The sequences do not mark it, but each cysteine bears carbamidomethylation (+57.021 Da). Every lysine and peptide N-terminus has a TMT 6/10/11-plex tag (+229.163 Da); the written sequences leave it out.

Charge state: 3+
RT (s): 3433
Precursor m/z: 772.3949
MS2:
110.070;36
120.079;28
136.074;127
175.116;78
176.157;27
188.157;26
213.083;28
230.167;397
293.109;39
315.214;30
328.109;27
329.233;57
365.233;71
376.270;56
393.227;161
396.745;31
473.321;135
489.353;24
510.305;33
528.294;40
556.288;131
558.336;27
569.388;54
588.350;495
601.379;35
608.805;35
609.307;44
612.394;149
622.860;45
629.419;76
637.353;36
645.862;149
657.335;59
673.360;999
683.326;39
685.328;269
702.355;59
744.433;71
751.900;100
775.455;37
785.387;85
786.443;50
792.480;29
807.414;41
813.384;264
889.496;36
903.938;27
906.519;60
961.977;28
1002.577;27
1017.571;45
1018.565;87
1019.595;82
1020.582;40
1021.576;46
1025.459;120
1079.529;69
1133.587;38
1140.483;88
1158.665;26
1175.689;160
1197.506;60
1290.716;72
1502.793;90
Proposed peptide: YYEQPDN(deam)GVLNYPKR
Conf.: very high
Mods: deamidation on N7; Elemental formula: C100[13C]8H161N23[15N]2O31; Calculated monoisotopic mass: 2314.1999 Da; Mass error: -16.0 ppm; Intensity explained: 64%; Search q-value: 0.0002; Protein match: Sodium/potassium-transporting ATPase subunit beta-2 (Atp1b2, P14231); Organism: Mus musculus; Observed mass: 2314.163 Da
Peak assignments:
136.074	immonium Y
175.116	y1+
213.083	int. PD
230.167	intact tag
293.109	int. YE
315.214	y3++
328.109	int. PDN(deam)
365.233	a1+
393.227	b1+
396.745	y4++
510.305	y6++
528.294	a2+
556.288	b2+
588.350	y8++
612.394	y3-NH3+
629.419	y3+
637.353	y9-NH3++
645.862	y9++
657.335	a3+
685.328	b3+
751.900	y11++
775.455	y4-NH3+
785.387	a4+
792.480	y4+
807.414	y12-NH3++
813.384	b4+
889.496	y5-NH3+
906.519	y5+
961.977	y14++
1002.577	y6-NH3+
1019.595	y6+
1025.459	b6+
1140.483	b7+
1158.665	y8-NH3+
1175.689	y8+
1197.506	b8+
1290.716	y9+
1502.793	y11+

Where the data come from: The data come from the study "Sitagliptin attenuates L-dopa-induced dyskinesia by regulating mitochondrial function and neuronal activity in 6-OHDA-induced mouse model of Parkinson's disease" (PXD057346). The sample was sourced from Mus musculus. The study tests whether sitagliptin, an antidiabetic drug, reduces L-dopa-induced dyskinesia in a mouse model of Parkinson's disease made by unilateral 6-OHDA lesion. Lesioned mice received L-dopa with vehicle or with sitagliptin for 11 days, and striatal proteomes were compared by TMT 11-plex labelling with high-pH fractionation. Sample details: run type: fraction series; material: striatum; mixed conditions: vehicle + L-dopa and sitagliptin + L-dopa; fraction: fraction 01. Enzymatic digestion was performed using trypsin. MS2 spectra: HCD, acquired on Orbitrap Exploris 240.